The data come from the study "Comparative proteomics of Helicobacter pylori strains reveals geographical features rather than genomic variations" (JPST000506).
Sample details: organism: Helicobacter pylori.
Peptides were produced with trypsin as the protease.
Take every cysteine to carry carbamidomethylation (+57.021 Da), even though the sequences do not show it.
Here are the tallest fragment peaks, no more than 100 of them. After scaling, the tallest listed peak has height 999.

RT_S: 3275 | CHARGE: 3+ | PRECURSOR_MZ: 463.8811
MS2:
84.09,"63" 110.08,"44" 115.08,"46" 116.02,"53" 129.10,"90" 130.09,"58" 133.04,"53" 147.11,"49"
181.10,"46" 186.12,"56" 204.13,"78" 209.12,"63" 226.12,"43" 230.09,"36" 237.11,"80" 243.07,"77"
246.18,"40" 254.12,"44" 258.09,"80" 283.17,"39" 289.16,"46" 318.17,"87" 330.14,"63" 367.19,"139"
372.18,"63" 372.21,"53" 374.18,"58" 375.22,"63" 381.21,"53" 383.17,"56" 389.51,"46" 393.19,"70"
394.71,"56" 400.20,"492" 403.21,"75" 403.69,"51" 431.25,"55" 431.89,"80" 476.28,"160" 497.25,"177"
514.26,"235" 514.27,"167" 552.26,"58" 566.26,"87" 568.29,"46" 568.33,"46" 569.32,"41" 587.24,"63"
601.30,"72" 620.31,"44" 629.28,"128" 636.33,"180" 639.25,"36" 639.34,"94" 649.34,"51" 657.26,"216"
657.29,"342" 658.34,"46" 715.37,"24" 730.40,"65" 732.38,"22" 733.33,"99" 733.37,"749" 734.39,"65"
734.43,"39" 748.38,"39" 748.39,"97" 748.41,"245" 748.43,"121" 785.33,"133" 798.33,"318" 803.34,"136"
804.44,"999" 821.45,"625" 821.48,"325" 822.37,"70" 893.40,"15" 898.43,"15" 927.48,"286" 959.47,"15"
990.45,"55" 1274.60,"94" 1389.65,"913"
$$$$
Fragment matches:
y1 +K 147.11
y5 476.28
y6 +C 636.33
y7 +P 733.37
y7^2+ 367.19
y8 +C 893.40
y9 +P 990.45
b3 +RNE 400.20
b4 +P 497.25
b5 +C 657.29
y1-NH3 130.09
y7-H2O 715.37
b2-NH3 254.12
b3-NH3 383.17
b5-H2O 639.25
a3 372.21
prec 1389.65
Suggested sequence: RNEPCPCGSGKK
Posterior probability: 0.99
Elemental formula: C54H92N20O19S2; Mass error: -5.3 ppm; Bond coverage: 6 of 11; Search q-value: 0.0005; Species: Helicobacter pylori; Measured neutral mass: 1388.621 Da; Residues whose order the peaks leave open: R1-E3, G8-K11